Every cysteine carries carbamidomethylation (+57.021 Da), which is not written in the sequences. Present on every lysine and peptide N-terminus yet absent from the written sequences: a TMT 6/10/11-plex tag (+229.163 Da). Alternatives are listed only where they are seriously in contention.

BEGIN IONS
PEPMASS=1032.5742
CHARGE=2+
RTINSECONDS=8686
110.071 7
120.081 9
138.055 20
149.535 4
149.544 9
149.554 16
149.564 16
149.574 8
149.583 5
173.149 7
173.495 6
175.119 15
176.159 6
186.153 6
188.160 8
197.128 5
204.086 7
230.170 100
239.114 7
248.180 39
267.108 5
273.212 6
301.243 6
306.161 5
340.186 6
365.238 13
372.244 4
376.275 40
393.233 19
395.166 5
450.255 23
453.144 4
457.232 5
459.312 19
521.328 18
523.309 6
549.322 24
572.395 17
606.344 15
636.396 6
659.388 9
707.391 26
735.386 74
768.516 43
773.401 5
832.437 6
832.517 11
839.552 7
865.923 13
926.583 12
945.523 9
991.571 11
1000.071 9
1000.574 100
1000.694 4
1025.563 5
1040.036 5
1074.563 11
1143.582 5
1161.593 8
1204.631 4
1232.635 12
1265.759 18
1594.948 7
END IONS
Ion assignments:
* 230.170 = cleaved tag
* 340.186 = int EPL
* 365.238 = a1
* 376.275 = y1
* 393.233 = b1
* 450.255 = b2
* 459.312 = y2-CH4SO
* 521.328 = a3
* 523.309 = y2
* 549.322 = b3
* 572.395 = y3-CH4SO
* 606.344 = b4
* 636.396 = y3
* 707.391 = a5
* 735.386 = b5
* 768.516 = y5-CH4SO
* 832.437 = b6
* 832.517 = y5
* 839.552 = y6-CH4SO
* 926.583 = y7-CH4SO
* 945.523 = b7
* 1000.574 = p-CH4SO^2
* 1074.563 = b8
* 1143.582 = b9-H2O
* 1161.593 = b9
* 1204.631 = a10
* 1232.635 = b10
* 1265.759 = y10-CH4SO
Suggested sequence: YGVGEPLESAPVLM[Oxidation]K
Certainty: 99%
Formula: C88[13C]8H156N18[15N]2O27S | Calculated monoisotopic mass: 2063.1379 Da | Precursor error: -1.9 ppm | Explained intensity: 68% | Cleavages seen: 13 of 14 | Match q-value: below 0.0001

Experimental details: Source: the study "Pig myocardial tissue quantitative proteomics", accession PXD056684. The sample originates from Sus scrofa domesticus. Recorded for this sample: strain: Large White; material: myocardial tissue. Proteins were digested with trypsin. Fragmentation: HCD; instrument: Orbitrap Fusion.